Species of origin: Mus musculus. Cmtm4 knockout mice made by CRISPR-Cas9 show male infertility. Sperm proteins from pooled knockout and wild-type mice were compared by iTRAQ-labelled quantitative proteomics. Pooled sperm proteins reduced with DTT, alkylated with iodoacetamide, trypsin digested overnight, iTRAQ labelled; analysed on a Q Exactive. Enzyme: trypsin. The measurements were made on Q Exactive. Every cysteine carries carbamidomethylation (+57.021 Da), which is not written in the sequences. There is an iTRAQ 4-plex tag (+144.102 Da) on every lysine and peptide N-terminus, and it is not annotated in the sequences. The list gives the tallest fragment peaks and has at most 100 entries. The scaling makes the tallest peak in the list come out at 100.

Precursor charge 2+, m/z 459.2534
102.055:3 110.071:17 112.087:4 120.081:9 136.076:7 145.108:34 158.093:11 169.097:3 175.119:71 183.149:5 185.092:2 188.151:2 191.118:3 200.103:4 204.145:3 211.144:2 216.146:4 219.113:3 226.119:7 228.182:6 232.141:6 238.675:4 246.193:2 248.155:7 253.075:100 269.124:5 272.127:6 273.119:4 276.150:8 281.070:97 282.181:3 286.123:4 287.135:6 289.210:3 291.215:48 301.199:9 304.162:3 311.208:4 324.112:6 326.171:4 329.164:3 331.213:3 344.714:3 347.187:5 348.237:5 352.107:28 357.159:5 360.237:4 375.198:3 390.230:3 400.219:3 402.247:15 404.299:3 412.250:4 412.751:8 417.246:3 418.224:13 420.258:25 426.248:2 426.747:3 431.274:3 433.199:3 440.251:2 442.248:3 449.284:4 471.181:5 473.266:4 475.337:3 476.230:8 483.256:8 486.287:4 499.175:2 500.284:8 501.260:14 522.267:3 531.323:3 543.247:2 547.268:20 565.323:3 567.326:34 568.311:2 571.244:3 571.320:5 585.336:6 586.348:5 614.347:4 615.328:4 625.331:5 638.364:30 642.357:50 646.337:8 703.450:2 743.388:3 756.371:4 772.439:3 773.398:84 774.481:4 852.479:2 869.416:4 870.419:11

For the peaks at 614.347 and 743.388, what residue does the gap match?
Measured gap 129.041 versus residue mass 129.043: a match to glutamate (E).

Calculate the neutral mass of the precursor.
M = (m/z − 1.00728) × 2 = 916.492 Da.

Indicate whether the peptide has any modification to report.
None.

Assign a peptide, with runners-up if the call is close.
1. MGPAIER	probable
2. MGPALER	outside chance
These differ only by I and L, which have the same mass.

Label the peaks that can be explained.
102.055 is imm. E, 112.087 is imm. R-NH3, 145.108 is tag ion, 158.093 is y1-NH3, 175.119 is y1, 226.119 is internal-GPA, 248.155 is a1, 276.150 is b1, 282.181 is internal-PAI, 287.135 is y2-NH3, 304.162 is y2, 400.219 is y3-NH3, 417.246 is y3, 473.266 is a4, 483.256 is b4-H2O, 501.260 is b4, 567.326 is y5-H2O, 568.311 is y5-NH3, 585.336 is y5, 586.348 is a5, 614.347 is b5, 625.331 is y6-NH3, 642.357 is y6, 743.388 is b6

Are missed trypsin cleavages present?
None were missed.

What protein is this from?
Heterogeneous nuclear ribonucleoprotein M (Hnrnpm, Q9D0E1), residues 517 to 523 (other genes whose proteins hold it: 1).

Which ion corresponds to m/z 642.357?
The ion observed at m/z 642.357 is y6. It represents the last 6 residues (GPAIER), charge 1+.